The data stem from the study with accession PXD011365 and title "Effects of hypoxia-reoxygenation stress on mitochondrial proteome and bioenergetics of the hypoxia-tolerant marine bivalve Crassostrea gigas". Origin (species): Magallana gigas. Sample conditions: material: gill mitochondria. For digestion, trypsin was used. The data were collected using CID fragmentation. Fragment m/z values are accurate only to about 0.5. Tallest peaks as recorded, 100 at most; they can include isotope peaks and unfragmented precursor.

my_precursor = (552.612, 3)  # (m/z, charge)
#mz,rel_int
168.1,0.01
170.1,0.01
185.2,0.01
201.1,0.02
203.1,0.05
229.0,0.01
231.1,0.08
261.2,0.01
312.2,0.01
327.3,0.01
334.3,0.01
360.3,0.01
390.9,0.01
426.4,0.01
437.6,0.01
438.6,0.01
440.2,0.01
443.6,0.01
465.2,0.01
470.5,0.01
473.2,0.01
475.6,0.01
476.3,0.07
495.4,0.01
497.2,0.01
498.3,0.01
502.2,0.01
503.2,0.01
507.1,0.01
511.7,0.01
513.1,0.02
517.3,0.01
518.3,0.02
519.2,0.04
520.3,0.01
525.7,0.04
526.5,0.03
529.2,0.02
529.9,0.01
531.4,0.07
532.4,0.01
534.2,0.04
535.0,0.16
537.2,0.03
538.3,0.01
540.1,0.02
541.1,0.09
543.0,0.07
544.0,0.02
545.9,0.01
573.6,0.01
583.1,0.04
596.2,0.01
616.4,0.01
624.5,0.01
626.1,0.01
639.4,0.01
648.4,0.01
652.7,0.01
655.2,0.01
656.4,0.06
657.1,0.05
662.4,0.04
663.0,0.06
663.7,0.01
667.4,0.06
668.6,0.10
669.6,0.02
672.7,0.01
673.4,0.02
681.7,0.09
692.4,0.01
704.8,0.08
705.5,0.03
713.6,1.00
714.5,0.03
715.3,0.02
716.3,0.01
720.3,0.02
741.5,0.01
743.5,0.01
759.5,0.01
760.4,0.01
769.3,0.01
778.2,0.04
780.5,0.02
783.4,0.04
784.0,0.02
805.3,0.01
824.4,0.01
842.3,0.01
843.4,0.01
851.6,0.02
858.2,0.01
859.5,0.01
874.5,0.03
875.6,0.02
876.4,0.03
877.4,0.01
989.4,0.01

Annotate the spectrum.
667.4	y5
518.3	y9^2+
583.1	y10^2+ +E
656.4	y11^2+ +M(ox)
713.6	y12^2+ +N
778.2	y13^2+ +E
231.1	b2 +TE
876.4	b8
203.1	a2
877.4	b8 M+1

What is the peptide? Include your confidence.
TENM(ox)EALAILNQHR
Match confidence: firm

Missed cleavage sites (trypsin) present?
There are none.